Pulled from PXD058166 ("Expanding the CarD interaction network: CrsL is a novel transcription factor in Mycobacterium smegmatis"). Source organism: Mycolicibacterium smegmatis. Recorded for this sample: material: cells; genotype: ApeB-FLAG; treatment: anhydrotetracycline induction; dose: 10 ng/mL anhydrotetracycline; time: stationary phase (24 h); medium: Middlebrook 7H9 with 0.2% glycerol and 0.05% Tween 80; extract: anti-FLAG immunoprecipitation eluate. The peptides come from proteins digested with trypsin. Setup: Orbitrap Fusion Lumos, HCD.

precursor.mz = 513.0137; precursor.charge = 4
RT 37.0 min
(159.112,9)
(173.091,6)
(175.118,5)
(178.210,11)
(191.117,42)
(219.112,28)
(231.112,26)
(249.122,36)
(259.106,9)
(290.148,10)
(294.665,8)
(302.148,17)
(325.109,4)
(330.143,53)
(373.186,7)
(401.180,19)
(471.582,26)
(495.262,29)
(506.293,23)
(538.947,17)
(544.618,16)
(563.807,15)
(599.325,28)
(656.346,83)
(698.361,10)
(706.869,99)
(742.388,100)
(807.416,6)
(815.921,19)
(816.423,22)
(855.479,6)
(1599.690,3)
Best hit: EFAAFATNADRPVAHYLR
Assignment confidence: almost certain, 99%
Modifications: none; Elemental formula: C93H137N27O26; Calculated mass: 2048.0228 Da; Mass error: +1.4 ppm; Backbone bonds with an ion: 10 of 17; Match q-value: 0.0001; Species: Mycolicibacterium smegmatis; Observed mass: 2048.026 Da; Residues whose order the peaks leave open: E1-A4, P12-A14, H15-L17
Identified fragments:
mz,ion
742.39,y13^2
706.87,y12^2
656.35,y11^2
330.14,b3-H2O
191.12,internal FA-CO
249.12,a2
495.26,y13^3
219.11,internal FA
599.33,y10^2
471.58,y12^3
506.29,y8^2
816.42,y14^2 M+1
401.18,b4-H2O
815.92,y14^2
563.81,y9^2
698.36,y12-NH3^2
290.15,internal FAA
259.11,b2-H2O
294.67,y4^2
855.48,y7
173.09,internal AT
807.42,y14-NH3^2
175.12,y1